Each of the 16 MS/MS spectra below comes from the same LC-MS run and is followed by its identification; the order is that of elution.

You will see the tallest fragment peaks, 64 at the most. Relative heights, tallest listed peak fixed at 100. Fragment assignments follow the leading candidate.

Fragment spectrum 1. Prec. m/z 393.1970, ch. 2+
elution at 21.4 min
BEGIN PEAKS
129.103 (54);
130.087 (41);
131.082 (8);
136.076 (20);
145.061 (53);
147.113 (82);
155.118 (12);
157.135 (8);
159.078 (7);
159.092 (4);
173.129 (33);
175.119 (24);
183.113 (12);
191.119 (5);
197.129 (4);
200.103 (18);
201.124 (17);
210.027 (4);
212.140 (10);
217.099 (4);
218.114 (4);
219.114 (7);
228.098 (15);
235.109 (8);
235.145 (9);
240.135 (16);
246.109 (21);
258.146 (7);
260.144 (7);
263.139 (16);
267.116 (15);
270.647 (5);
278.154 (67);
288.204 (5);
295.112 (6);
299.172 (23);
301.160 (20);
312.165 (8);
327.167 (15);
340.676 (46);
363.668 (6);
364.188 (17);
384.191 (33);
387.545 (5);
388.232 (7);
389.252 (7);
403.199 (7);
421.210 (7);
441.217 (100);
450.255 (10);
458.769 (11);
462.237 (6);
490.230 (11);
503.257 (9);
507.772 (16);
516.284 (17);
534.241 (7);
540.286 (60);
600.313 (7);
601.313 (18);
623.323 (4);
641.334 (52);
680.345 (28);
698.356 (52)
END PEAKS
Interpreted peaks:
129.103	y1-18
130.087	y1-17
131.082	GT-28 internal
136.076	imm(Y)
145.061	b2
147.113	y1
159.078	GT internal
173.129	TV-28 internal
183.113	TV-18 internal
201.124	TV internal
218.114	a3
228.098	b3-18
235.145	VY-28 internal
240.135	GTV-18 internal
246.109	b3
258.146	GTV internal
260.144	y2-18
263.139	VY internal
267.116	YM-28 internal
270.647	y4(2+)
278.154	y2
295.112	YM internal
312.165	y5-18(2+)
327.167	b4-18
340.676	y6-18(2+)
364.188	TVY internal
384.191	precursor-18(2+)
421.210	GTVY internal
441.217	y3
490.230	b5-18
540.286	y4
623.323	y5-18
641.334	y5
680.345	y6-18
698.356	y6
Interpretation: SGTVYMK, secure, 99%
Formula: C34H56N8O11S

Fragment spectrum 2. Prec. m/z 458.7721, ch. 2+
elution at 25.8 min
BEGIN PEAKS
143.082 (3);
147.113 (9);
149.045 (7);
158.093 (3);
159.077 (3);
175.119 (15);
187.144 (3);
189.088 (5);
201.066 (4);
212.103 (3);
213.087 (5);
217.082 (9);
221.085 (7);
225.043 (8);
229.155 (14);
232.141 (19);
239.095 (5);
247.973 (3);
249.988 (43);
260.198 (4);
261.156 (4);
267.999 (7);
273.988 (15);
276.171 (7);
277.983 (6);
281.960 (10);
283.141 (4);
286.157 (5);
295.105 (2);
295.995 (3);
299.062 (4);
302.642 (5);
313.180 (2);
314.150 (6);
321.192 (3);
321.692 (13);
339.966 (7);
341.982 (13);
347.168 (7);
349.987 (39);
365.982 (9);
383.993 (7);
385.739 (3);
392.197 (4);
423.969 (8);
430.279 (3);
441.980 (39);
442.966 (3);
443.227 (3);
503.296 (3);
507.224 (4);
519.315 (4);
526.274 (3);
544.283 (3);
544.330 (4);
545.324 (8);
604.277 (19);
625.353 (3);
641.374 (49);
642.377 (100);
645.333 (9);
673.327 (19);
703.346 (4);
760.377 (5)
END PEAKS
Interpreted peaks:
158.093	y1-17
175.119	y1
276.171	b2
321.192	y6(2+)
430.279	y4
641.374	y6
Interpretation: FKPNAIAR, probable, 90%
Formula: C42H69N13O10

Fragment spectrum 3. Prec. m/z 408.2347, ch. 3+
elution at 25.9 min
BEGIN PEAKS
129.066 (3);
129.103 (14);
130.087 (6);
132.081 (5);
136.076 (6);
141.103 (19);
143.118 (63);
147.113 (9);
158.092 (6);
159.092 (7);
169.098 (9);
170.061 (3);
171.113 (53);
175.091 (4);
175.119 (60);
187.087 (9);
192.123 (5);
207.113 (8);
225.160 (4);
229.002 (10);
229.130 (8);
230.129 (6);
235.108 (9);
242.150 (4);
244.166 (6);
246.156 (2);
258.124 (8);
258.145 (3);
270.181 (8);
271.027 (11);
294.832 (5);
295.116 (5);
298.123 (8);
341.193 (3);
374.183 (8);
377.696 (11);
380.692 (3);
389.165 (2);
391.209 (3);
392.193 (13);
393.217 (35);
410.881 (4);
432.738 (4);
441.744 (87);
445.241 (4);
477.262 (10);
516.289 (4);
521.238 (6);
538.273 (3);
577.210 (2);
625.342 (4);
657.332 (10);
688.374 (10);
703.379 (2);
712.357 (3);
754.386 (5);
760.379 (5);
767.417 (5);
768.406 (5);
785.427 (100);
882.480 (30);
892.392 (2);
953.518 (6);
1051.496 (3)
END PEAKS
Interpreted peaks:
129.103	y1-18
130.087	y1-17
141.103	AP-28 internal
143.118	a2
147.113	y1
169.098	AP internal
171.113	b2
242.150	AVA internal
270.181	b3
341.193	PSR internal
393.217	y8(2+)
432.738	y9-18(2+)
441.744	y9(2+)
445.241	y5
477.262	y10(2+)
688.374	y7
767.417	y8-18
768.406	y8-17
785.427	y8
882.480	y9
953.518	y10
Interpretation: VAVAPPSRPGSGK, secure, 99%
Formula: C53H91N17O16

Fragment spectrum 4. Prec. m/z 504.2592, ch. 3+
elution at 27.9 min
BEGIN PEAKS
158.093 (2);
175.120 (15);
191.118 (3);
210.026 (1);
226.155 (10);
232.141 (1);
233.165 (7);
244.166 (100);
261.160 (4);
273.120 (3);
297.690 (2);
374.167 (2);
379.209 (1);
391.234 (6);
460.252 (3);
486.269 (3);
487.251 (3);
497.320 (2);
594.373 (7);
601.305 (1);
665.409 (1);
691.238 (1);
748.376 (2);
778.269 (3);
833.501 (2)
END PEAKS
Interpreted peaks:
158.093	y1-17
175.120	y1
191.118	a2
297.690	y5(2+)
497.320	y4
594.373	y5
665.409	y6
833.501	y8
Interpretation: AFQDDTPAAPPPKR, probable, 90%
Formula: C67H103N19O21

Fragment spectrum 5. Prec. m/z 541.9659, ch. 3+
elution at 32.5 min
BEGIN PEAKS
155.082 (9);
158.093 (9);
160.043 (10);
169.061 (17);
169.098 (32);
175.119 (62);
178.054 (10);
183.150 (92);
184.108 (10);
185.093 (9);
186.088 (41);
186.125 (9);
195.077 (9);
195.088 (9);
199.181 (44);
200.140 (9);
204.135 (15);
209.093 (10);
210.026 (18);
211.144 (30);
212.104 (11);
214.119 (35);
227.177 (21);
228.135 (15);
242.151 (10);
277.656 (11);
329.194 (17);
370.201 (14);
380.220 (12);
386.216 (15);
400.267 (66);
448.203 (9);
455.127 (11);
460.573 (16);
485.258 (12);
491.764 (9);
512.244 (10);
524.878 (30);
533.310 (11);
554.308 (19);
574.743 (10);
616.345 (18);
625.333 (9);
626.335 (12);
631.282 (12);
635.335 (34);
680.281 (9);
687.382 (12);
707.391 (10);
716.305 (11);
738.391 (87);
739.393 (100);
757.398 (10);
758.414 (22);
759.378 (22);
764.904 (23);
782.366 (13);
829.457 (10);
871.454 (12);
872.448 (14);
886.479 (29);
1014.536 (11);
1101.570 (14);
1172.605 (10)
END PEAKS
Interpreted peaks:
158.093	y1-17
175.119	y1
186.088	GAG internal
199.181	a2
214.119	AAA internal
227.177	b2
400.267	y3
616.345	y5
626.335	y14-18(2+)
635.335	y14(2+)
687.382	y6
758.414	y7
829.457	y8
886.479	y9
1014.536	y11
1101.570	y12
1172.605	y13
Interpretation: LLQPASGAGAAATDPKR, secure, 99%
Formula: C69H118N22O23

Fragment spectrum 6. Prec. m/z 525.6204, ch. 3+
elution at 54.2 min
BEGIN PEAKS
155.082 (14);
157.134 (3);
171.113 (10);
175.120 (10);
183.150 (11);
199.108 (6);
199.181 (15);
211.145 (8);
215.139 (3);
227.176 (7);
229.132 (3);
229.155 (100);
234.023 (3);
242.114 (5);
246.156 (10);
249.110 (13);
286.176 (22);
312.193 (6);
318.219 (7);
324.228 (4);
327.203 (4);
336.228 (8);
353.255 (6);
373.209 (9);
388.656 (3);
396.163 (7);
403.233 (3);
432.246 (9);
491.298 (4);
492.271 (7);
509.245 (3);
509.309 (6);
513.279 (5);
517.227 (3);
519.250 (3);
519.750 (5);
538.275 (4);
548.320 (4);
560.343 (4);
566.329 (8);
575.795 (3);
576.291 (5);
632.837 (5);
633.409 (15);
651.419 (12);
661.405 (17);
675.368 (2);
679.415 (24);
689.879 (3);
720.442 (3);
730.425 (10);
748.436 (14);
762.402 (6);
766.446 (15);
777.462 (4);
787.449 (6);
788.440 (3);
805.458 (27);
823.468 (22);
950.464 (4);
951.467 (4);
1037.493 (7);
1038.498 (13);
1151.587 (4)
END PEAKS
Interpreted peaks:
171.113	a2
199.108	b2
312.193	b3
432.246	y4
519.250	y10(2+)
560.343	y5
575.795	y11(2+)
675.368	y6
762.402	y7
950.464	y9
1037.493	y10
Interpretation: TPLIISGMSDKPSTK, probable, 90%
Formula: C68H119N17O23S

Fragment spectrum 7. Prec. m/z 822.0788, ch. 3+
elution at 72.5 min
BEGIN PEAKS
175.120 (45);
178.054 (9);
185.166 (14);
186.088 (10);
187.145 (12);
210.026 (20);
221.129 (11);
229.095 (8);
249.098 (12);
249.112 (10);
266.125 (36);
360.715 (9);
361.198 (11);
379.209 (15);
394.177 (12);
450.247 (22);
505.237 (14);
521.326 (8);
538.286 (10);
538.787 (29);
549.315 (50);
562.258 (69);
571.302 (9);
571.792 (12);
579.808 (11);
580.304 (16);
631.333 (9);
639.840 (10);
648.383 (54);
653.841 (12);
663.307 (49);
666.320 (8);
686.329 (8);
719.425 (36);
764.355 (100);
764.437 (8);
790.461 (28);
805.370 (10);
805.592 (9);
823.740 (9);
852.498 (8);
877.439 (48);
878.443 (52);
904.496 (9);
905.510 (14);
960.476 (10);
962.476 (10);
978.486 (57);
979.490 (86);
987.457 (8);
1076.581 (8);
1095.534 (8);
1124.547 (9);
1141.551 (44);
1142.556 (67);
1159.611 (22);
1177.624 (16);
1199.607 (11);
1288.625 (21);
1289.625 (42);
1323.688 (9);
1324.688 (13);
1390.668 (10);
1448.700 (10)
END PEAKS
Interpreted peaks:
175.120	y1
186.088	AN internal
229.095	NN internal
249.098	b2-17
266.125	b2
361.198	b3-18
379.209	b3
450.247	b4
505.237	y4
538.286	b11(2+)
549.315	b5
562.258	y5
579.808	b12-18(2+)
648.383	b6
663.307	y6
686.329	y12-18(2+)
719.425	b7
764.355	y7
790.461	b8
877.439	y8
878.443	y8 isotope
904.496	b9
960.476	y9-18
978.486	y9
1141.551	y10
1288.625	y11
1323.688	b13
1324.688	b13 isotope
Interpretation: HQLAVVAANNGTFYTLTTGSNER, secure, 99%
Formula: C106H166N32O36

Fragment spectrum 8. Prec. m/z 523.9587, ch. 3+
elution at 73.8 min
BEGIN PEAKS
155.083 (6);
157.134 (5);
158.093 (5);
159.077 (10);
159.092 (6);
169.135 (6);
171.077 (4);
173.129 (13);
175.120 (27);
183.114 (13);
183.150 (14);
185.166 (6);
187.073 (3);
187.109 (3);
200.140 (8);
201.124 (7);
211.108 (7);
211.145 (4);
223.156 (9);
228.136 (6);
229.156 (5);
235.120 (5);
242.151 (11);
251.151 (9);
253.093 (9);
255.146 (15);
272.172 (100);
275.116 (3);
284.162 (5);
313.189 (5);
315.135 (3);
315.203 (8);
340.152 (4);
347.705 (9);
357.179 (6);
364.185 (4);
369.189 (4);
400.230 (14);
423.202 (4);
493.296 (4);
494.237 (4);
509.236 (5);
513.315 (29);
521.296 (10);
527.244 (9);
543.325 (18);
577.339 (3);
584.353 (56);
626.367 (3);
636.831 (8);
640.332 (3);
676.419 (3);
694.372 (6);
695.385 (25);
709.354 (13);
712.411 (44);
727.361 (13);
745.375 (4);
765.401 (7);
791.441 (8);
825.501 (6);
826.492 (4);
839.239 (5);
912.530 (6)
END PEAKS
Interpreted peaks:
158.093	y1-17
173.129	LS-28 internal
175.120	y1
183.114	LS-18 internal
200.140	a2
201.124	LS internal
211.108	b2-17
228.136	b2
242.151	LQ internal
255.146	y2-17
272.172	y2
313.189	LQA internal
340.152	b3-17
357.179	b3
400.230	y3
513.315	y4
527.244	b5-18
584.353	y5
640.332	b6-18
695.385	y6-17
712.411	y6
727.361	b7-18
745.375	b7
825.501	y7
912.530	y8
Interpretation: QVESTLSLQALQPR, secure, 99%
Formula: C67H116N20O23

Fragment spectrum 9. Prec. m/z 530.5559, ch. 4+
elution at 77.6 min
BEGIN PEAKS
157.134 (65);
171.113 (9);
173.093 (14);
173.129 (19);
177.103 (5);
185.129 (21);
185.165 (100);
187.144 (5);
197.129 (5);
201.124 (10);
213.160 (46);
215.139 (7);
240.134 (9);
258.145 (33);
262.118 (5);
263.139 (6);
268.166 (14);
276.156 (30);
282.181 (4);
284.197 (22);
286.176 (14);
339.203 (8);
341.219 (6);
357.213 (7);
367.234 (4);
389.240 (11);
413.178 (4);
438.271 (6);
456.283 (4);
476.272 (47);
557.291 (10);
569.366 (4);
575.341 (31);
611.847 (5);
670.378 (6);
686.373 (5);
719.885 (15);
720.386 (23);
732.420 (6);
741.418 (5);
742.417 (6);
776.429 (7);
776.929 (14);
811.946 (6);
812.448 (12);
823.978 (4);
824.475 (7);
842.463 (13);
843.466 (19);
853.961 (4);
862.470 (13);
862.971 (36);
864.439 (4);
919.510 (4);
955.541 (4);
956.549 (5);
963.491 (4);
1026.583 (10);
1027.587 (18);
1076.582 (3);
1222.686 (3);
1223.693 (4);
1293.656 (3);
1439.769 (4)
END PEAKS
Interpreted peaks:
185.165	a2
213.160	b2
258.145	y2-18
262.118	GGF internal
268.166	AIT-18 internal
276.156	y2
284.197	b3
286.176	AIT internal
357.213	AITA internal
389.240	y3
476.272	y4
569.366	b6
575.341	y5
686.373	y6-18
Interpretation: IVAITALSEKKGGFEVSIEK, probable, 90%
Formula: C96H163N23O30

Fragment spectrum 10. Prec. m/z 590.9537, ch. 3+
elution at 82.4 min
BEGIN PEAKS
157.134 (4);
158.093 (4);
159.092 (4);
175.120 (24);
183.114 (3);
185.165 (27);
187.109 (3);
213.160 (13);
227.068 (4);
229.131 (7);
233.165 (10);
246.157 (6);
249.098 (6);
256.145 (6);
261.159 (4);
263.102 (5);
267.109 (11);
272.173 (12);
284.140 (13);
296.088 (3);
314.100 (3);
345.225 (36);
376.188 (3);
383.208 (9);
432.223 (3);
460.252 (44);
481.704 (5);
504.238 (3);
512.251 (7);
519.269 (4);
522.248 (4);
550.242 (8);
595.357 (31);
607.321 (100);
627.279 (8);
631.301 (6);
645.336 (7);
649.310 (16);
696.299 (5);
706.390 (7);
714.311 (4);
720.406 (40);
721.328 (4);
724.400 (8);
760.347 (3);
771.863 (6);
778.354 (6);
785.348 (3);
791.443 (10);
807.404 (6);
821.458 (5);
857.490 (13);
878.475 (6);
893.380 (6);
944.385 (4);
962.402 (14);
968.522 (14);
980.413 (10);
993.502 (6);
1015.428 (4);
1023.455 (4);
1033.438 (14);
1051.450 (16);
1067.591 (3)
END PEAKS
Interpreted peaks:
158.093	y1-17
159.092	imm(W)
175.120	y1
229.131	y2-17
233.165	LF-28 internal
246.157	y2
249.098	b2-18
256.145	PW-28 internal
261.159	LF internal
263.102	FD internal
267.109	b2
284.140	PW internal
345.225	y3
376.188	LFD internal
383.208	PWV internal
460.252	y4
481.704	b8-18(2+)
512.251	PWVE internal
522.248	a4
550.242	b4
607.321	y5
627.279	PWVED internal
631.301	b5-18
649.310	b5
714.311	PWVEDS internal
720.406	y6
760.347	b6-18
778.354	b6
791.443	y7
878.475	y8
893.380	b7
962.402	b8-18
980.413	b8
993.502	y9
1023.455	a9
1033.438	b9-18
1051.450	b9
Interpretation: EHPWVEDSALFDVAR, secure, 99%
Formula: C80H115N21O25

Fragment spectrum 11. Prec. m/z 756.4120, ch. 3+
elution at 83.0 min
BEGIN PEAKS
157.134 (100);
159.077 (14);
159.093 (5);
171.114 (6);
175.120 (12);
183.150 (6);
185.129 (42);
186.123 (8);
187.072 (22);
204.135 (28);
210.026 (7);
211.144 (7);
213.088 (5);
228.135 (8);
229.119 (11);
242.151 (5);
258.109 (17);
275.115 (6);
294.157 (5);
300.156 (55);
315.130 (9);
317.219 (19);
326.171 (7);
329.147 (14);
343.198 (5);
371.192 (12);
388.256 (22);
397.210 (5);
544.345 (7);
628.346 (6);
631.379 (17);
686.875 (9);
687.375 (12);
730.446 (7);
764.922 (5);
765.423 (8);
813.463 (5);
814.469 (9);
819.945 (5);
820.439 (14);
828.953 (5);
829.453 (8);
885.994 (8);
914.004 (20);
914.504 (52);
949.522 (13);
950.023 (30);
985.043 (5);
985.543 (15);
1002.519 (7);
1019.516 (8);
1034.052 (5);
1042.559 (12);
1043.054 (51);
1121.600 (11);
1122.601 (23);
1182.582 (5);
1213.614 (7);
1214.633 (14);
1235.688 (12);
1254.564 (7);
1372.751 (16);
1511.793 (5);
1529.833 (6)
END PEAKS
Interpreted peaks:
157.134	a2
185.129	b2
186.123	y2-18
204.135	y2
228.135	LGG internal
242.151	AGL internal
258.109	DAA internal
294.157	GVH internal
300.156	b3
315.130	DAAG internal
317.219	y3
343.198	a4
371.192	b4
388.256	y4
544.345	y6
631.379	y7
730.446	y8
1121.600	y12
Interpretation: ALDAAGLQGVHLGGNYVSGVALGK, probable, 90%
Formula: C100H163N29O31

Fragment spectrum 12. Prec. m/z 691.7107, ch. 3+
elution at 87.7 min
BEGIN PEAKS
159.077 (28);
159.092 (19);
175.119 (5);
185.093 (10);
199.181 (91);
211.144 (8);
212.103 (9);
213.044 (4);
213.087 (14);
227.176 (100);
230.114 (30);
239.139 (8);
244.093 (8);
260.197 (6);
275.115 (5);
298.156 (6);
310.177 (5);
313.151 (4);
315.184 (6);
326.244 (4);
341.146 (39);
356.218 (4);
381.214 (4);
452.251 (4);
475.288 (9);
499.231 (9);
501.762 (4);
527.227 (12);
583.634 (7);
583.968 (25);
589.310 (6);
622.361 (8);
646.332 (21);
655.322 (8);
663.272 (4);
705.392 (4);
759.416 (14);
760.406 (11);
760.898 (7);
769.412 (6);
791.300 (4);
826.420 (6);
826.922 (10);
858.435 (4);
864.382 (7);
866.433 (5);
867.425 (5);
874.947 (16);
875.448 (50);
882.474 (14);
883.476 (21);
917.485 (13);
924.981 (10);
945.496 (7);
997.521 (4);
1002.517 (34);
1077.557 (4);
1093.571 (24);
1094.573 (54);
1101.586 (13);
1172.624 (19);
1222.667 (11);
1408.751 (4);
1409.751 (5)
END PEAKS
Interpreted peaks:
159.092	imm(W)
199.181	a2
227.176	b2
260.197	y2
326.244	b3
341.146	PDQ internal
475.288	y4
527.227	PDQW internal
622.361	y5
655.322	PDQWK internal
882.474	y7
1093.571	y9
Interpretation: LLVPDQWKPNPYFSQLK, probable, 90%
Formula: C100H149N23O25
Probably co-isolated: TGAMNSGDGIAVGWLGHASFK, 3+, precursor 692.67. Ions: b2 159.077, b3 230.114, y3 381.214, y4 452.251, y5 589.310, y6 646.332, y7 759.416, b9 791.300, y8 945.496, y9 1002.517, y10 1101.586, y11 1172.624

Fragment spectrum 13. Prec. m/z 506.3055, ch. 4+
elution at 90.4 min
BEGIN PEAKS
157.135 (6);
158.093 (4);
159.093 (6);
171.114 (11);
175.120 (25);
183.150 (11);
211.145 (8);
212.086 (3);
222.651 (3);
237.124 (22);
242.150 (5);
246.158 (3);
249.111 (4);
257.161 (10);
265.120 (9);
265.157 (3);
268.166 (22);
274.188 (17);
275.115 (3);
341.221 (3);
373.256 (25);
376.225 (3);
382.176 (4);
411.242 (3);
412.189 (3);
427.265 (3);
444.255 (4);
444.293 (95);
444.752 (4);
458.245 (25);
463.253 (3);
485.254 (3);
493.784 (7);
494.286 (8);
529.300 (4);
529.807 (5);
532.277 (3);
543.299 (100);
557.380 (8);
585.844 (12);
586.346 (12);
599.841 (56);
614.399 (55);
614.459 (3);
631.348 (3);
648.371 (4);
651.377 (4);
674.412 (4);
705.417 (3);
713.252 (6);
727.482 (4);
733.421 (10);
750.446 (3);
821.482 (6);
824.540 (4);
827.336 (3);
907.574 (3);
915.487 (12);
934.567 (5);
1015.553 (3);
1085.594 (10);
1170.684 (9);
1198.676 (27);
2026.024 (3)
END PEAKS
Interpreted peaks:
158.093	y1-17
171.114	VA internal
175.120	y1
183.150	IP-28 internal
211.145	IP internal
222.651	y4(2+)
237.124	a2
242.150	GIA internal
257.161	y2-17
265.120	b2
268.166	PLG internal
274.188	y2
341.221	GIAV internal
373.256	y3
412.189	b3
427.265	y4-17
444.293	y4
458.245	b7(2+)
543.299	b9(2+)
557.380	y5
599.841	b10(2+)
614.399	y6
648.371	b11(2+)
727.482	y7
733.421	b13(2+)
824.540	y8
915.487	b7
1085.594	b9
1170.684	a10
1198.676	b10
Interpretation: TYFLRPHVAIPLGIAVVR, secure, 99%
Formula: C97H156N26O21

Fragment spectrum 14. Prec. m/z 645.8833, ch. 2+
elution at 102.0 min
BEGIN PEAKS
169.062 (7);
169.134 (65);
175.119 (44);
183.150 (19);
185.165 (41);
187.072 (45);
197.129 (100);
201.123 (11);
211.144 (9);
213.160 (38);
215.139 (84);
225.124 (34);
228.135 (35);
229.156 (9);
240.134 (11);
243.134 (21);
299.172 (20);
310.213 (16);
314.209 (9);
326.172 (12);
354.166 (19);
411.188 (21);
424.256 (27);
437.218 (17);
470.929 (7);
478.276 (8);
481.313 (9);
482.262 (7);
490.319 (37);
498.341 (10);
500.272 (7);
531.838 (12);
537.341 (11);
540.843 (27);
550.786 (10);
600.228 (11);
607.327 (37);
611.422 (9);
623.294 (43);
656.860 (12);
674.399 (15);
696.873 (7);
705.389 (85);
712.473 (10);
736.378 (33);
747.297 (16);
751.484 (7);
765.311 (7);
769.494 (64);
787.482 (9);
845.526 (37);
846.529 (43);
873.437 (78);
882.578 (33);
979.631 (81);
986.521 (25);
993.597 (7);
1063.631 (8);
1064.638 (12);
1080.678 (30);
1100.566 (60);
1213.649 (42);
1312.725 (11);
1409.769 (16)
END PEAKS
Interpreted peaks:
175.119	y1
228.135	b2
299.172	b3
845.526	y7
1063.631	y9
Interpretation: INAFPSIFLLR, probable, 90%
Formula: C63H99N15O14
Probably co-isolated: ELEGVPVINIHIWFDR, 3+, precursor 646.35. Ions: b2 243.134, y3 437.218, y4 623.294, y5 736.378, y6 873.437, y7 986.521, y8 1100.566, y9 1213.649, y10 1312.725, y11 1409.769

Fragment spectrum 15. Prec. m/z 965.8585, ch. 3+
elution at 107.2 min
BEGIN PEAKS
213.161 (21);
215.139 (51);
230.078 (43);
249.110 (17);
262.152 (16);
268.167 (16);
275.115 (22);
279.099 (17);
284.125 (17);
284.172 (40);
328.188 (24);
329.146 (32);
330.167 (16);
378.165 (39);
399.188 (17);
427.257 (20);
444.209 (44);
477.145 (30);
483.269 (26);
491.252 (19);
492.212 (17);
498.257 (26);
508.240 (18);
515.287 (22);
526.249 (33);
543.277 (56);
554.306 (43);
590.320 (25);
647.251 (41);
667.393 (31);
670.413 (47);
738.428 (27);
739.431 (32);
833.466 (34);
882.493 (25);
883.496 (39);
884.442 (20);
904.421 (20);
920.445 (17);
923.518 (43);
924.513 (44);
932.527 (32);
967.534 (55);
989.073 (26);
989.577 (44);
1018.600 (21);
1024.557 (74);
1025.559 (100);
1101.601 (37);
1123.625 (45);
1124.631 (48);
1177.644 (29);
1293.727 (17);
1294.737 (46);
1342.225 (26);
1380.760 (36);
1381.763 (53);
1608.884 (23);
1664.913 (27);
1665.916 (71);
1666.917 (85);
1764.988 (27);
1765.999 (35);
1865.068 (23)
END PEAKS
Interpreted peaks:
215.139	b2
284.172	y2
328.188	DVI internal
329.146	DNV internal
330.167	b3
378.165	VYD internal
427.257	DVIV internal
444.209	b4
483.269	y4
491.252	YDVI internal
492.212	DNVY internal
515.287	a5
526.249	b5-17
543.277	b5
554.306	y5
667.393	y6
738.428	y7
882.493	y19(2+)
920.445	b8
923.518	y9
1024.557	y10
1123.625	y11
1124.631	y11 isotope
1293.727	y13
1380.760	y14
1381.763	y14 isotope
1664.913	y18
Interpretation: TLDNVYDVIVVGGGLSGLVTGQALAAQHK, secure, 99%
Formula: C128H211N35O41

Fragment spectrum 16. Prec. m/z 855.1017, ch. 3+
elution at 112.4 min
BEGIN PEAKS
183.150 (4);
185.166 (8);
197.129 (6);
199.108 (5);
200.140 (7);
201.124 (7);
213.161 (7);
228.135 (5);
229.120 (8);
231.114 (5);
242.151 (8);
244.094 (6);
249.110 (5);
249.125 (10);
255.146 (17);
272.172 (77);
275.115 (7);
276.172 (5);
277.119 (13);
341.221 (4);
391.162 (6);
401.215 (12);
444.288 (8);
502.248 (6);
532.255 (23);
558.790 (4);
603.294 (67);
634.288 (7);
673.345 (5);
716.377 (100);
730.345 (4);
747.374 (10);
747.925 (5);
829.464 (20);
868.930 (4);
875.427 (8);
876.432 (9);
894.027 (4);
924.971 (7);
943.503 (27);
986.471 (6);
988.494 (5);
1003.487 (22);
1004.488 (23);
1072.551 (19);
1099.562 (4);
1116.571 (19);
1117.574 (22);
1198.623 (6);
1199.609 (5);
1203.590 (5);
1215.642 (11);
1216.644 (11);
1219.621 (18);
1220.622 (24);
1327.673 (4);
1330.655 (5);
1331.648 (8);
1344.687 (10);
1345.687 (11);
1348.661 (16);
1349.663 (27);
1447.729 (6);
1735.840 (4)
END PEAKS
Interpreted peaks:
185.166	LV-28 internal
200.140	NI-28 internal
201.124	DI-28 internal
213.161	LV internal
228.135	NI internal
229.120	DI internal
242.151	IQ internal
244.094	EN internal
249.125	EF-28 internal
255.146	y2-17
272.172	y2
276.172	b2
277.119	EF internal
341.221	NII internal
391.162	FEN internal
401.215	y3
502.248	b9(2+)
532.255	y4
558.790	b10(2+)
603.294	y5
634.288	b5
716.377	y6
730.345	b6-17
747.374	b6
829.464	y7
875.427	b7
876.432	b7 isotope
943.503	y8
1003.487	b9
1004.488	b9 isotope
1072.551	y9
1116.571	b10
1117.574	b10 isotope
1198.623	b11-17
1199.609	y21-18(2+)
1215.642	b11
1216.644	b11 isotope
1219.621	y10
1220.622	y10 isotope
1330.655	y11-18
1344.687	b12
1345.687	b12 isotope
1348.661	y11
1447.729	y12
Interpretation: FKENDIQGALVEFENIIAMEPR, secure, 99%
Formula: C114H179N29O36S

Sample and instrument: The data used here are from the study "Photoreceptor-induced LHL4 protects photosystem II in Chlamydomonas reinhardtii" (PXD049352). Species of origin: Chlamydomonas reinhardtii. The study examines how the LHC-like protein LHL4, induced by UV-B and blue light photoreceptor signalling in Chlamydomonas reinhardtii, protects photosystem II under light stress. Crosslinking mass spectrometry was applied to LHL4-containing blue native gel bands from thylakoids to map its interaction with monomeric photosystem II core complexes. Peptides were produced with trypsin as the protease. Instrument: Orbitrap Exploris 480.